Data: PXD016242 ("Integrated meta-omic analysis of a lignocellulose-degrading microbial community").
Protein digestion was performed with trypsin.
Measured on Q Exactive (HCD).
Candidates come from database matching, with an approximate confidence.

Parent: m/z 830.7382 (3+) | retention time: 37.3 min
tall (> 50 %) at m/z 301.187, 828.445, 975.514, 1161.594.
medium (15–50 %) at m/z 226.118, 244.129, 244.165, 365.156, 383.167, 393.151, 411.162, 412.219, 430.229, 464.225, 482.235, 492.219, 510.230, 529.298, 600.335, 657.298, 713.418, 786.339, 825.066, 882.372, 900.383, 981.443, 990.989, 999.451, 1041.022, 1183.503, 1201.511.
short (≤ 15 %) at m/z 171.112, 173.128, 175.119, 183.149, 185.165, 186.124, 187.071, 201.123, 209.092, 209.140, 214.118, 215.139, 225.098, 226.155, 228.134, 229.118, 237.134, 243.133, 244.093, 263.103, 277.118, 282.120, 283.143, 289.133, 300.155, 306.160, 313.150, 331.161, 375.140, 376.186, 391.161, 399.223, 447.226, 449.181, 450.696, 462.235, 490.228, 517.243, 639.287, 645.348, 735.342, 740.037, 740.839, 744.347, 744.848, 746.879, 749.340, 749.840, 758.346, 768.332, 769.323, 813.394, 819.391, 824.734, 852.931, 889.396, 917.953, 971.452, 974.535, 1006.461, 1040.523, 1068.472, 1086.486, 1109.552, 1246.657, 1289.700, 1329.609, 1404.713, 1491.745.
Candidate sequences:
1. EGSHVFENVSDKWFDIAVQ[+0.9840]GPK (prob. 0.99)
Elemental formula: C113H164N28O36
Calculated monoisotopic mass: 2489.1863 Da
Cleavages seen: 18 of 21
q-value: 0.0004
Protein's organism: Coprothermobacter proteolyticus
Residues the ladder does not order: E1-G2, S3-H4, P21-K22
Matched peaks:
  975.514 y9
  301.187 y3
  1161.594 y10
  828.445 y8
  510.230 b5
  430.229 y4
  393.151 b4-18
  411.162 b4
  713.418 y7
  492.219 b5-18
  600.335 y6
  825.066 parent-17^3
  244.165 y2
  482.235 a5
  999.451 b9
  900.383 b8
  244.129 internal-DK
  990.989 y17^2
  529.298 y5
  383.167 a4
  1183.503 b11-18
  1201.511 b11
  882.372 b8-18
  412.219 y4-18
  1041.022 y18^2+i
  786.339 b7
  657.298 b6
  639.287 b6-18
  1491.745 y13
  768.332 b7-18
  1040.523 y18^2
  391.161 internal-FEN
  237.134 internal-HV
  226.155 y2-18
  824.734 parent-18^3
  331.161 internal-SDK
  313.150 internal-SDK-18
  758.346 b13^2
  225.098 internal-SH
  749.840 b13-17^2
  300.155 internal-DIA
  645.348 y11^2
  1404.713 y12
  1086.486 b10
  1068.472 b10-18
  749.340 b13-18^2
  209.140 internal-HV-28
  490.228 internal-VFEN
  376.186 internal-VFE
  852.931 y15^2
  449.181 internal-WFD
  229.118 internal-DI
  447.226 internal-FDIA
  244.093 internal-EN
  186.124 internal-NV-28
  201.123 internal-DI-28
  971.452 a9
  282.120 internal-GSH
  1329.609 b12
  517.243 internal-SDKW
  889.396 b15^2
  263.103 internal-FD
  187.071 b2
  450.696 b8^2
  277.118 internal-FE
  399.223 internal-DIAV
  214.118 internal-NV
  171.112 internal-AV